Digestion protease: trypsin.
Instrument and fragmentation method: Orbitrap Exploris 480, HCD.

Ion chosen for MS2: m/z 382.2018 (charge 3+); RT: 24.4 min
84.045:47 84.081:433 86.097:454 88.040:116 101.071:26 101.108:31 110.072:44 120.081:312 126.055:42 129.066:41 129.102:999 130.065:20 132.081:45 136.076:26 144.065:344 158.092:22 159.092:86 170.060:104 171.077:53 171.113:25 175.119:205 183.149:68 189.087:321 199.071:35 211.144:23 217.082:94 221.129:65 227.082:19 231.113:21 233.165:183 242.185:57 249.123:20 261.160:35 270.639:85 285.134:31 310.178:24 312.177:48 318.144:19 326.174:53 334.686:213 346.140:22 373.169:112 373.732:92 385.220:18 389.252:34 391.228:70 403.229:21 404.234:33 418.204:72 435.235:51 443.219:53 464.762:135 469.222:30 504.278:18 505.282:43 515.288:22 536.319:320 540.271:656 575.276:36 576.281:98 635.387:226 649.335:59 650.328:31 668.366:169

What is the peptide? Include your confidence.
DTFIKPMHR
Match confidence: 99%

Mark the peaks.
175.119: y1
312.177: y2
443.219: y3
540.271: y4
270.639: y4²⁺
668.366: y5
334.686: y5²⁺
391.228: y6²⁺
464.762: y7²⁺
310.178: y7³⁺
515.288: y8²⁺
217.082: b2
158.092: y1-NH3
326.174: y5-NH3²⁺
199.071: b2-H2O
346.140: b3-H2O
88.040: a1
189.087: a2
221.129: int. TF-CO
231.113: int. TF-H2O
233.165: int. FI-CO
242.185: int. IK
249.123: int. TF
261.160: int. FI
389.252: int. FIK
84.081: immonium K-NH3
86.097: immonium L/I
101.108: immonium K
110.072: immonium H
120.081: immonium F